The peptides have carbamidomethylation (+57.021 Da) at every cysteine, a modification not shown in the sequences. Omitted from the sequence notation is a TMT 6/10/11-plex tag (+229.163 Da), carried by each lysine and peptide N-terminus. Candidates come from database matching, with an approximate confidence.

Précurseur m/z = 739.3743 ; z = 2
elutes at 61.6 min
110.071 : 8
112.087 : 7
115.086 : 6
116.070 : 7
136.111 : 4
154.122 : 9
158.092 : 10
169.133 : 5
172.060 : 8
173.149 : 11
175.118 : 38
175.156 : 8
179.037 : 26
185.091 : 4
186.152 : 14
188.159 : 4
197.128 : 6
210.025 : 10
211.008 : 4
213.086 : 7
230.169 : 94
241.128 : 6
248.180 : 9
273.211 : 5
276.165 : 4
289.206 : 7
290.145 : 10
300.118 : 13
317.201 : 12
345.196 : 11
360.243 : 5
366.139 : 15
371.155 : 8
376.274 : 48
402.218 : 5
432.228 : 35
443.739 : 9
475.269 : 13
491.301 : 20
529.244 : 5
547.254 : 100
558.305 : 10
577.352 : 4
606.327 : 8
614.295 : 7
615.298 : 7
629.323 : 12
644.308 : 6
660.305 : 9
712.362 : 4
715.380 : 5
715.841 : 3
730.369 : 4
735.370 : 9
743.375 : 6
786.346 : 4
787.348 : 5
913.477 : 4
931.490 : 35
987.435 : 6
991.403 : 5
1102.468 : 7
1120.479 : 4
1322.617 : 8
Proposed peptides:
#1 SDDPVEDDK, probability 0.99
PTMs: only the fixed ones
Molecular formula: C56[13C]8H102N12[15N]2O25
Calculated mass: 1476.7350 Da
Precursor mass error: -0.6 ppm
Matched intensity: 51%
From protein: RNA-binding region-containing protein 3 (RNPC3, Q96LT9)
Residues: 121-129
Observed mass: 1476.734 Da
Order not shown by the fragments: none
Marked peaks: 230.169 = intact tag, 289.206 = a1, 317.201 = b1, 376.274 = y1, 432.228 = b2, 491.301 = y2, 529.244 = b3-H2O, 547.254 = b3, 606.327 = y3, 644.308 = b4, 715.380 = a5, 730.369 = parent-H2O(2+), 735.370 = y4, 743.375 = b5, 913.477 = y6-H2O, 931.490 = y6, 987.435 = b7, 1102.468 = b8

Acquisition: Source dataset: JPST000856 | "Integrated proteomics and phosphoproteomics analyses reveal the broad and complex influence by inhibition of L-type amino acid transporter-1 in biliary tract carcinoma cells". The sample originates from Homo sapiens. Sample details: strain: KKU-055; material: biliary tract cancer cells; extract: whole proteome. Protein digestion was performed with trypsin. Instrument = Q Exactive.